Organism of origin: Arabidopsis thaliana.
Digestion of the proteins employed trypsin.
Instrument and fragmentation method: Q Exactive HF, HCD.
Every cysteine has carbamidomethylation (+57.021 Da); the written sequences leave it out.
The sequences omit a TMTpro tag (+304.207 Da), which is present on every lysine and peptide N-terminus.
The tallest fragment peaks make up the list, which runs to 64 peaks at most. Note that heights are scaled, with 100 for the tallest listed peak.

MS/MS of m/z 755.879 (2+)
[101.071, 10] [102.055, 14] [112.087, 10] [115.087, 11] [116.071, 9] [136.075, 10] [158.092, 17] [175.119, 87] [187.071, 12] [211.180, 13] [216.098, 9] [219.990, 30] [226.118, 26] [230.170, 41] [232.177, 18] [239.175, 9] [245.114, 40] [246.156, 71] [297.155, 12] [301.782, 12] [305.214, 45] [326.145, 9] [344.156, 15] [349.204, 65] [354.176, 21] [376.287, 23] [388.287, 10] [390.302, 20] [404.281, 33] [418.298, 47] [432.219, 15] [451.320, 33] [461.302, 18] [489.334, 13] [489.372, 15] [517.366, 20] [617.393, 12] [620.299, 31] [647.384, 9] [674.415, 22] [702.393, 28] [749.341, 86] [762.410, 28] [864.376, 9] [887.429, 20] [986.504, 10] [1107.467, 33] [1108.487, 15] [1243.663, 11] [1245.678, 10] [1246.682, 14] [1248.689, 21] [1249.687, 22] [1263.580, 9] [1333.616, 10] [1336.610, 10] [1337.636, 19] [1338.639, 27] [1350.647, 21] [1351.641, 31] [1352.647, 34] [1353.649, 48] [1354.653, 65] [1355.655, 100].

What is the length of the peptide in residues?
11 residues in total.

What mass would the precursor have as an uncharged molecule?
In daltons, 1509.743, from (m/z − 1.00728) × 2.

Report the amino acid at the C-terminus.
Arginine (R)

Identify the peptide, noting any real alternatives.
VGWDESTAGER
ID confidence: 99%

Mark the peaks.
y1 (175.12), y7 (749.34), whole tag (305.21), b1 (404.28), y10 (1107.47), y6 (620.30), b4 (762.41), a1 (376.29), b2 (461.30), y1-NH3 (158.09), y3-NH3 (344.16), y4 (432.22), imm(E) (102.06), imm(R-NH3) (112.09), b3 (647.38), y8 (864.38)

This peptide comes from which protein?
Auxin response factor 8 (ARF8, Q9FGV1), residues 336 to 346 (shared; other genes: 5).

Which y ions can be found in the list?
y1, y4, y6, y7, y8 and y10.

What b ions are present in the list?
b1, b2, b3 and b4.